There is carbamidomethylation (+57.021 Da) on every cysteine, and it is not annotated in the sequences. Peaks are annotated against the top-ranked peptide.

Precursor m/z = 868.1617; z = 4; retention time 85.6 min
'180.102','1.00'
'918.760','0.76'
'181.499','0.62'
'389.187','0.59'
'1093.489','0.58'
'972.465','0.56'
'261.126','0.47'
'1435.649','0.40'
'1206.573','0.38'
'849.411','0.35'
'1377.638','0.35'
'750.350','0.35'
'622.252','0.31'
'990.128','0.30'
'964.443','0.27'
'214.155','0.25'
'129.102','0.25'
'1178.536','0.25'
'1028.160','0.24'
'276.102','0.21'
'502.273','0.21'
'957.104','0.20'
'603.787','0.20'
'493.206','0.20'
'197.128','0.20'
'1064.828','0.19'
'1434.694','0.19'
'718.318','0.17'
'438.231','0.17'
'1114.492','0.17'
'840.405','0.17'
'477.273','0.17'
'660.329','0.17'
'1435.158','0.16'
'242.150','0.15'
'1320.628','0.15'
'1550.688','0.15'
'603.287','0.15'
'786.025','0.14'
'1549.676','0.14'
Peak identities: 129.102 is y1-H2O, 197.128 is b2-CH4SO, 214.155 is internal QI-CO, 242.150 is internal QI, 261.126 is b2, 276.102 is internal M[+15.9949]Q, 389.187 is b3, 493.206 is y4, 502.273 is b4, 603.787 is y10++, 622.252 is y5, 660.329 is y11++, 750.350 is y6, 786.025 is y19+++, 849.411 is y7, 918.760 is y23+++, 957.104 is y24+++, 964.443 is y8, 990.128 is y25+++, 1093.489 is y9, 1114.492 is y18++, 1178.536 is y19++, 1206.573 is y10, 1377.638 is y23++, 1434.694 is y12, 1435.158 is y24++, 1435.649 is y24++ isotope
Proposed sequence: IM[+15.9949]QIVDPSTLKEQEEYDDLLEDVKEGCEK [very high]
Chemical formula: C147H237N35O57S2 | Error: +0.4 ppm | Explained intensity: 67% | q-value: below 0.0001 | Protein: Splicing factor U2AF family SnRNP auxilary factor large subunit, RRM domain-containing protein (TGME49_319850, A0A125YLN8) | Residues: 396-424 | Taxon: Toxoplasma gondii | Precursor neutral mass: 3468.618 Da

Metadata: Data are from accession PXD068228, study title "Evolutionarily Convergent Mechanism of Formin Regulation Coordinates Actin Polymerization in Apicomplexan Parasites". Species: Toxoplasma gondii ME49. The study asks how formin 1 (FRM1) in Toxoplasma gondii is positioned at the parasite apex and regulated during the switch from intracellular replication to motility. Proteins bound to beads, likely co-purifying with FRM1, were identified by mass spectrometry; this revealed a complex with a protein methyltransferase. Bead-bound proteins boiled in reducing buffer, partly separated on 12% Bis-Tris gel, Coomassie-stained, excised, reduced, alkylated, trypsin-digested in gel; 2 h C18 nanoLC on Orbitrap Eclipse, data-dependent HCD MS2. The protease here was trypsin. The instrument in this experiment was Orbitrap Eclipse.